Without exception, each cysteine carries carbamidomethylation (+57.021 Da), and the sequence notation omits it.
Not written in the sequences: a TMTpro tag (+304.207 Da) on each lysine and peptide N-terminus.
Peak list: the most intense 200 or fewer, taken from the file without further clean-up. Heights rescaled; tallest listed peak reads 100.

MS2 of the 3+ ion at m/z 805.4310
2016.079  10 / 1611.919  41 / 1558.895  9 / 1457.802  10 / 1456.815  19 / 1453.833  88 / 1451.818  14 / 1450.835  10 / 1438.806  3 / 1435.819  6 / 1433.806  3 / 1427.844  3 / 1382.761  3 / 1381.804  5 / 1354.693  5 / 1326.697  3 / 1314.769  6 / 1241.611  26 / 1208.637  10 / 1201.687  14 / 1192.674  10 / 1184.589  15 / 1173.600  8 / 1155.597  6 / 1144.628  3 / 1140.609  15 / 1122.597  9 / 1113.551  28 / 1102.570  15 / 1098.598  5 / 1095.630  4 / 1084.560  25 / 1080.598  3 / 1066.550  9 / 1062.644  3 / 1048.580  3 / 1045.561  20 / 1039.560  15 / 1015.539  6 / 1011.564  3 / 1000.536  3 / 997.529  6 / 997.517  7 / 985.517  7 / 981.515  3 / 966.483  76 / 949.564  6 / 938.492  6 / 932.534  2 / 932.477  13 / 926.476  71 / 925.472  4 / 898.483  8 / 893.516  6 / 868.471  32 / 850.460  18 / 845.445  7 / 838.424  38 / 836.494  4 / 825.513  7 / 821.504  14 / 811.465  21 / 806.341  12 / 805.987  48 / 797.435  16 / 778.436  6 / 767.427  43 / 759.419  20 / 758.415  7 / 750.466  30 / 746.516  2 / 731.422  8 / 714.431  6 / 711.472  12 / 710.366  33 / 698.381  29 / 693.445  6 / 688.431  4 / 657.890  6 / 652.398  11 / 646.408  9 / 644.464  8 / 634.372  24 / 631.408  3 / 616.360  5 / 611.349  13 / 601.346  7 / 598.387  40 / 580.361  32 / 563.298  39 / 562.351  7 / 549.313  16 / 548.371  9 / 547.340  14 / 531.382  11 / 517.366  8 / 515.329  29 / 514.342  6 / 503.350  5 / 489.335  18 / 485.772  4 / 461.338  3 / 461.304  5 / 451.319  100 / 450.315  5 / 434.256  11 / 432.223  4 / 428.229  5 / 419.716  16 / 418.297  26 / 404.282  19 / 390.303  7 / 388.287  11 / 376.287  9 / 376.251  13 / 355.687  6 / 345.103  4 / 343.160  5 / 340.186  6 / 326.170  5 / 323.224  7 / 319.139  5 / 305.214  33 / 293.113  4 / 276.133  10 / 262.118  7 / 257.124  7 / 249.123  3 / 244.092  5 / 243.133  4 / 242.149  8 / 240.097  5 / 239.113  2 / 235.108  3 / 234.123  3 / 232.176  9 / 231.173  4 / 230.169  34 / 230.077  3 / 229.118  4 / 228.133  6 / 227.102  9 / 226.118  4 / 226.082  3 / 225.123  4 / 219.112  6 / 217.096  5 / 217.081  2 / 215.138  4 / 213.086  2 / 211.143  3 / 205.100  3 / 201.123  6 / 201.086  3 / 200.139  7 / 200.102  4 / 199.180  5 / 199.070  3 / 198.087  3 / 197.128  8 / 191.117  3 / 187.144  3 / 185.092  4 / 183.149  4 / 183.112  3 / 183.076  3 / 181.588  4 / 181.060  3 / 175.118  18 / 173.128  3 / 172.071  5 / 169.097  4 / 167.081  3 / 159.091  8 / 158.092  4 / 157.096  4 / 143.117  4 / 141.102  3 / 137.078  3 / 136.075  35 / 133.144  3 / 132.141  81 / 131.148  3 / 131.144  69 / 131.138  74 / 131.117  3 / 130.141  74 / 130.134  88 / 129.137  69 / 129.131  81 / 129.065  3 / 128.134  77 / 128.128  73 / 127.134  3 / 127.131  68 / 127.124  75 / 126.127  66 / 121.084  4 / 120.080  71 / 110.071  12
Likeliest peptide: LESYEITMNGFNLFK
Confidence: 0.90
Not ruled out: none in contention
Molecular formula: C99[13C]14H174N20[15N]4O31S
Calculated monoisotopic mass: 2413.2849 Da
Taxon: Mus musculus
Residues whose order the peaks leave open: M8-F11
Marked peaks: y1 451.319, y2 598.387, y3 711.472, y4 825.513, b1 418.297, b2 547.340, b3 634.372, b4 797.435, b5 926.476, b6 1039.560, b7 1140.609, y13-H2O^2 925.472, b3-H2O 616.360, b7-H2O 1122.597, a1 390.303, a5 898.483, a6 1011.564, int NGF 319.139, int GFNL 432.223, imm(F) 120.080, imm(Y) 136.075, cleaved tag 305.214, tag reporter 126.127, tag reporter 127.124, tag reporter 127.131, tag reporter 127.134, tag reporter 128.128, tag reporter 128.134, tag reporter 129.131, tag reporter 129.137, tag reporter 130.134, tag reporter 130.141, tag reporter 131.138, tag reporter 131.144, tag reporter 131.148, tag reporter 132.141, tag reporter 133.144, imm(F) iso1 121.084, imm(Y) iso1 137.078

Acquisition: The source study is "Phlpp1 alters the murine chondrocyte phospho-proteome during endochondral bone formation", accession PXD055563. The sample was sourced from Mus musculus. Conditions of this sample: material: chondrocytes; extract: total protein (unenriched); fraction: 10. Proteolysis was carried out with trypsin. Instrument used: Orbitrap Fusion Lumos.